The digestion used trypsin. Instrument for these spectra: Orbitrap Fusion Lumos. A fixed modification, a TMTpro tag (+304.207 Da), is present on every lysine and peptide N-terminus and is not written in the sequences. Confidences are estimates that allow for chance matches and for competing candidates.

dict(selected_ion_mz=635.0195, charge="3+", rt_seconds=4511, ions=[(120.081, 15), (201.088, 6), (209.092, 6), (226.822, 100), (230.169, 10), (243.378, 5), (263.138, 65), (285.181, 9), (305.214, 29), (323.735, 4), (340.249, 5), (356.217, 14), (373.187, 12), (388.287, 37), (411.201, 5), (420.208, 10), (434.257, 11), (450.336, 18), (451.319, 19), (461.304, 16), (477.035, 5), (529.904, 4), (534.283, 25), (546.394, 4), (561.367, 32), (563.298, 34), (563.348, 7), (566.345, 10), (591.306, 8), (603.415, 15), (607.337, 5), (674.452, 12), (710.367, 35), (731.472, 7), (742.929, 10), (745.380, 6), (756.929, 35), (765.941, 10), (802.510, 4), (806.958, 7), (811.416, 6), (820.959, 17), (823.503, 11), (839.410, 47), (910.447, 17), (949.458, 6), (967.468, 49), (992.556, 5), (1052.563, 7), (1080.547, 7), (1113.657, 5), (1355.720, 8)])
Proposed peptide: EEFEAGIKQPF, probability 99%
Mass error: -0.9 ppm
Cleavages seen: 9 of 10
Residues whose order the peaks leave open: P10-F11
Labelled peaks: 120.081 Imm-F | 201.088 int EA | 263.138 y2 | 305.214 intact tag | 373.187 y3-H2O | 434.257 b1 | 546.394 int IK | 561.367 int KQ | 563.298 b2 | 603.415 int GIK | 674.452 int IKQ | 710.367 b3 | 731.472 int GIKQ | 756.929 b8^2 | 811.416 a4 | 820.959 b9^2 | 823.503 y4 | 839.410 b4 | 910.447 b5 | 949.458 b6-H2O | 967.468 b6 | 1052.563 a7 | 1080.547 b7